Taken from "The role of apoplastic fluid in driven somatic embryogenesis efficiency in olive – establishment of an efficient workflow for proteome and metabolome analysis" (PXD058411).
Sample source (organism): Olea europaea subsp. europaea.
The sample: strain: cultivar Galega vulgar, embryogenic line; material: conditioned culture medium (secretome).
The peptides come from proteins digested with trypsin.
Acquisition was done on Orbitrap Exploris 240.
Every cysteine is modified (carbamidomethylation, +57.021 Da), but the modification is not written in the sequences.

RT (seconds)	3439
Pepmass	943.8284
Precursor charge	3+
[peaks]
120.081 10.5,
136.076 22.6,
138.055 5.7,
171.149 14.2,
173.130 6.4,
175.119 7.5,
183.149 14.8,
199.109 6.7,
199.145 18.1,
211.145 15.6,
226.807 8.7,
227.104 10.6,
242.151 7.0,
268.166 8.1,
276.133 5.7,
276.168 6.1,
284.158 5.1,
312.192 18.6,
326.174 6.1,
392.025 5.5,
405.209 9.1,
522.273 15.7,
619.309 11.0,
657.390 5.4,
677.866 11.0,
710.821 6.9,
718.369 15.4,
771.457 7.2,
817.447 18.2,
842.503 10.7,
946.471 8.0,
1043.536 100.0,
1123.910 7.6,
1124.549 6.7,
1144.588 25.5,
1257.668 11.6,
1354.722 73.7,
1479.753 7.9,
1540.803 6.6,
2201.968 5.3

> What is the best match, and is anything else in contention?
VVLTSSIAAVAYNGEPLTPEVVVDETR - high, 90%

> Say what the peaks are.
y1 at 175.119, y2 at 276.168, y3 at 405.209, y5 at 619.309, y6 at 718.369, y7 at 817.447, y8 at 946.471, y9 at 1043.536, y9²⁺ at 522.273, y10 at 1144.588, y11 at 1257.668, y12 at 1354.722, y12²⁺ at 677.866, y14 at 1540.803, b2 at 199.145, b8 at 771.457, b9 at 842.503, a2 at 171.149, internal-PL-CO at 183.149, internal-TP at 199.109, internal-PL at 211.145, internal-EP at 227.104, internal-AAV at 242.151, internal-PLT at 312.192, internal-PEV at 326.174, imm. Y at 136.076

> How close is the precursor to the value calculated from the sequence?
The deviation from the calculated m/z of 943.8342 is -6.1 ppm.